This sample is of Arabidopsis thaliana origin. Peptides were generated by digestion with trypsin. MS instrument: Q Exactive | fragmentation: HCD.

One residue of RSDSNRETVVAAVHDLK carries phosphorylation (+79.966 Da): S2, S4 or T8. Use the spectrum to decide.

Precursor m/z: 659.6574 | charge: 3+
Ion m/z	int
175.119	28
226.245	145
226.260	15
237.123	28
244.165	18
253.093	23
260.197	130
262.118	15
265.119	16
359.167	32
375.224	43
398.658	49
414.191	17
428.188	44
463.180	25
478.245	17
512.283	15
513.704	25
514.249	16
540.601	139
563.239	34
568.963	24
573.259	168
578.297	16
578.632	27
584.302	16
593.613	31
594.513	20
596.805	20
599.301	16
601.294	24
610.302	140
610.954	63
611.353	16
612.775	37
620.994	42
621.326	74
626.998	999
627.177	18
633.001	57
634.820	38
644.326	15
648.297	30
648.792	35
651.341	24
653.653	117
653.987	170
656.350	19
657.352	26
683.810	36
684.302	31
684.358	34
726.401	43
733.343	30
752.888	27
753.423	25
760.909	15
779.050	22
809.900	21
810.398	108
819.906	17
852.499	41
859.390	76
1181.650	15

Site = S4; peptide = RSDS[Phospho]NRETVVAAVHDLK. S4 fits b_3 at 359.167 and y_14^2 at 809.900; the alternative, S2, fails to. The observation of b_6^2 at 398.658, b_7^2 at 463.180 and y_13^2 at 726.401 is consistent with S4 and inconsistent with T8.

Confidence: 0.99
Annotated peaks: 253.09 is HD internal | 260.20 is y_2 | 359.17 is b_3 | 375.22 is y_3 | 398.66 is b_6^2 | 414.19 is b_7-H3PO4^2 | 428.19 is b_4-H3PO4 | 463.18 is b_7^2 | 512.28 is y_4 | 513.70 is b_8^2 | 514.25 is b_9-H3PO4^2 | 563.24 is b_9^2 | 599.30 is b_11-H3PO4^2 | 611.35 is y_5 | 612.78 is b_10^2 | 627.00 is precursor-H3PO4^3 | 634.82 is b_12-H3PO4^2 | 648.30 is b_11^2 | 648.79 is b_11^2 M+1 | 653.65 is precursor-H2O^3 | 653.99 is precursor-NH3^3 | 683.81 is b_12^2 | 684.36 is b_13-H3PO4^2 | 726.40 is y_13^2 | 733.34 is b_13^2 | 752.89 is b_14-H3PO4^2 | 753.42 is y_7 | 760.91 is y_14-H3PO4^2 | 809.90 is y_14^2 | 810.40 is b_15-H3PO4^2 | 852.50 is y_8 | 859.39 is b_15^2 | 1181.65 is y_11